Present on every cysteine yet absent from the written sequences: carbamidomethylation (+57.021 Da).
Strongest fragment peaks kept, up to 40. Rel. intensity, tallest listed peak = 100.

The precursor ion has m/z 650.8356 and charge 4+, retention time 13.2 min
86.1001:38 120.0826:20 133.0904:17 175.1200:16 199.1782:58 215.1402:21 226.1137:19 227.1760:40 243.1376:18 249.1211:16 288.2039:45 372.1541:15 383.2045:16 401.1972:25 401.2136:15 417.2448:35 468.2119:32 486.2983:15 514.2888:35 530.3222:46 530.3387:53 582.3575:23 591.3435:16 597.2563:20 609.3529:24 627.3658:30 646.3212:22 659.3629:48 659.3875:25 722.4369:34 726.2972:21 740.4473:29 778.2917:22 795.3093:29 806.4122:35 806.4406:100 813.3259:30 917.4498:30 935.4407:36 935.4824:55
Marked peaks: 175.1200 (y1) | 288.2039 (y2) | 417.2448 (y3) | 530.3222 (y4) | 659.3629 (y5) | 806.4406 (y6) | 935.4824 (y7) | 227.1760 (b2) | 627.3658 (b6) | 740.4473 (b7) | 609.3529 (b6-18) | 722.4369 (b7-18) | 199.1782 (a2) | 215.1402 (int(LT)) | 120.0826 (immonium F)
What it could be:
- LLLTGELPQNQEESLEFELELR [0.90]
Modified residues: none; Theoretical neutral mass: 2599.3381 Da; Intensity explained: 49%; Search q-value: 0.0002; Protein match: Citrate synthase (F7218_03340, A0A7K1NZP7); Location: 88-109; Organism: Helicobacter pylori

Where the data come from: Sample details: organism: Helicobacter pylori. The protease used was trypsin.